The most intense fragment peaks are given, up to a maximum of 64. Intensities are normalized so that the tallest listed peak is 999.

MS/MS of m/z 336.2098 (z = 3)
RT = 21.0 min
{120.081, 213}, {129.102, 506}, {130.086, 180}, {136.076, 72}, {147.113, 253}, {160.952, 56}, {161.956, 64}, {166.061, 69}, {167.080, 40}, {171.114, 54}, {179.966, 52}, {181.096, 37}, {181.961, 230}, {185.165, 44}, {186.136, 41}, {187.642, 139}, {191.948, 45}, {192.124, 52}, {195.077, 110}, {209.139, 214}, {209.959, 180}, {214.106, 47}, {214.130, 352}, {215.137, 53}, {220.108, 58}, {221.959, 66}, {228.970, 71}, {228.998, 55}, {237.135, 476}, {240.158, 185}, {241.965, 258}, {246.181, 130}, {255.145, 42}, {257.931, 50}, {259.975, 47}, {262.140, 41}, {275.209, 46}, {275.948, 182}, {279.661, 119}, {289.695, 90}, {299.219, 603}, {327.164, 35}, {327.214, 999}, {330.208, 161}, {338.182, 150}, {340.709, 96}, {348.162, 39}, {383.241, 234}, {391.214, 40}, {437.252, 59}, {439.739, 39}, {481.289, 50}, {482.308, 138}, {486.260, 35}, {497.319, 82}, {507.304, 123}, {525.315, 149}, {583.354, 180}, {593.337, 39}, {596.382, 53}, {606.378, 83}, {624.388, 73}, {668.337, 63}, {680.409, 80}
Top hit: RGIPTVHVK
Estimated confidence: moderate
Not ruled out: RGLPTVHVK, very low
The sequence fits with Ile and with Leu.
Labelled peaks, assuming the first: {"147.113": "y1", "246.181": "y2", "383.241": "y3", "192.124": "y3(2+)", "482.308": "y4", "583.354": "y5", "680.409": "y6", "340.709": "y6(2+)", "214.130": "b2", "327.214": "b3", "525.315": "b5", "624.388": "b6", "129.102": "y1-H2O", "130.086": "y1-NH3", "507.304": "b5-H2O", "606.378": "b6-H2O", "186.136": "a2", "299.219": "a3", "497.319": "a5", "330.208": "precursor-H2O(3+)", "171.114": "internal GI", "209.139": "internal VH-CO", "237.135": "internal VH", "338.182": "internal TVH", "437.252": "internal TVHV"}

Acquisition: Experimental condition: organism: Metallosphaera javensis and Candidatus Micrarchaeota ARM-1; material: whole cells; treatment: co-culture with symbiont ARM-1. Enzymatic digestion was performed using trypsin. The instrument in this experiment was Orbitrap Exploris 480; ions were fragmented by HCD.